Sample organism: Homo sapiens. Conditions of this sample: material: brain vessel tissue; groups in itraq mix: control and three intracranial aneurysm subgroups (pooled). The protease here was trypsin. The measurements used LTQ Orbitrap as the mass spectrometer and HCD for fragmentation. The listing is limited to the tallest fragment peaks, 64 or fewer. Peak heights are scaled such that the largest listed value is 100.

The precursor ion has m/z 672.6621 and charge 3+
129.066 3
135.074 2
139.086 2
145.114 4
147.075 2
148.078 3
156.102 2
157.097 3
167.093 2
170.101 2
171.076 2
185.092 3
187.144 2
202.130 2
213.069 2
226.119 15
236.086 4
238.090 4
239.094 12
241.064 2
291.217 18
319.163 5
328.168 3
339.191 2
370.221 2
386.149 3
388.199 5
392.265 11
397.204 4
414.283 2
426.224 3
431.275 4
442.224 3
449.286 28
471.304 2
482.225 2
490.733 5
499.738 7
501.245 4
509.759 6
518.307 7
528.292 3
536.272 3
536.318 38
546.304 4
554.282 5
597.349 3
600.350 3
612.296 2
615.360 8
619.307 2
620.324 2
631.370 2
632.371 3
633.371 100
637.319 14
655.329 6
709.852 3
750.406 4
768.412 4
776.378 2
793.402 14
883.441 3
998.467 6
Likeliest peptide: (itraq4)-H(cam)SQTIDDPQC(cam)PSGTK(itraq4)
P(correct): 90%
Could also be: none
PTMs: an iTRAQ 4-plex tag on the N-terminus, carbamidomethylation on H1, carbamidomethylation on C10 and an iTRAQ 4-plex tag on K15; Monoisotopic mass: 2014.9622 Da; Precursor mass error: +1.1 ppm; Bonds covered: 13 of 14; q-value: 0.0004; Protein match: Collagen alpha-1(IV) chain (COL4A1, P02462); Position in protein: 1451-1465; Organism: Homo sapiens; Measured neutral mass: 2014.964 Da
Explained peaks: y1+ at 291.217, y2+ at 392.265, y3+ at 449.286, y4+ at 536.318, y5+ at 633.371, y6+ at 793.402, y6++ at 397.204, y8++ at 509.759, b1+ at 339.191, b1++ at 170.101, b2+ at 426.224, b3+ at 554.282, b4+ at 655.329, b4++ at 328.168, b5+ at 768.412, b6+ at 883.441, b6++ at 442.224, b7+ at 998.467, b7++ at 499.738, b9++ at 612.296, y3-H2O+ at 431.275, y4-H2O+ at 518.307, y5-H2O+ at 615.360, y6-NH3+ at 776.378, y6-H2O++ at 388.199, y8-NH3++ at 501.245, b3-H2O+ at 536.272, b4-H2O+ at 637.319, b4-H2O++ at 319.163, b5-H2O+ at 750.406, b7-H2O++ at 490.733, int. PS-CO at 157.097, int. PS at 185.092, int. PQ at 226.119, int. PQC(cam) at 386.149